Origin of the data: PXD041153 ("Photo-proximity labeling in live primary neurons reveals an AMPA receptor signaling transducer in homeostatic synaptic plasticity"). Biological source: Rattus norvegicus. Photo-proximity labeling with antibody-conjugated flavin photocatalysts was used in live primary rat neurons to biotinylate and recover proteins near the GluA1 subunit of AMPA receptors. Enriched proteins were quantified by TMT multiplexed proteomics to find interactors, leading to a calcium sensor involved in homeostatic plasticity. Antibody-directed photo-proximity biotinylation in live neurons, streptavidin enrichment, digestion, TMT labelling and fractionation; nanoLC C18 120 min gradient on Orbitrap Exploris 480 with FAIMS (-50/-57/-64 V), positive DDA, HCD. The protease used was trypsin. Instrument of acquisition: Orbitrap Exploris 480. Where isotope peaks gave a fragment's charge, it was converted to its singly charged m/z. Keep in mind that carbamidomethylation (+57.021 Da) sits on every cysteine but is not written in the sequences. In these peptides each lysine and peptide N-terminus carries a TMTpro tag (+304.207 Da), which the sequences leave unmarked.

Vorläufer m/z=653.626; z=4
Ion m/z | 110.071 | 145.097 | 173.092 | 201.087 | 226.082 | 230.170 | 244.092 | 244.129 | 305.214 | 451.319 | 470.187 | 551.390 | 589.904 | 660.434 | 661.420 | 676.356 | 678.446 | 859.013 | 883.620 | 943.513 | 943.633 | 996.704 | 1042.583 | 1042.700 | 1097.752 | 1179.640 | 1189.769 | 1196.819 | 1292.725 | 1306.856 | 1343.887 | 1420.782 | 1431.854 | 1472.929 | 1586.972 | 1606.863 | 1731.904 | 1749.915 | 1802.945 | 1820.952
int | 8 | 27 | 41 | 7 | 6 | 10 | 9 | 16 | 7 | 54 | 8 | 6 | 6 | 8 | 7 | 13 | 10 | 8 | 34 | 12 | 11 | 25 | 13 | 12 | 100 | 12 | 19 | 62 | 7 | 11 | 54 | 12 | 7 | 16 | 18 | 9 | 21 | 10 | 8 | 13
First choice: ENQPAVVHLQGQGSAIQVK (99%)
Calculated mass: 2610.4739 Da
Intensity explained: 29%
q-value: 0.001
Neutral mass: 2610.475 Da
Fragment annotation:
451.319 y1
678.446 y3
676.356 b3
943.513 b6
1042.583 b7
1179.640 b8
1292.725 b9
1420.782 b10
1749.915 b14
1820.952 b15
660.434 y3-H2O
661.420 y3-NH3
1731.904 b14-H2O
1802.945 b15-H2O
110.071 imm. H
305.214 cleaved tag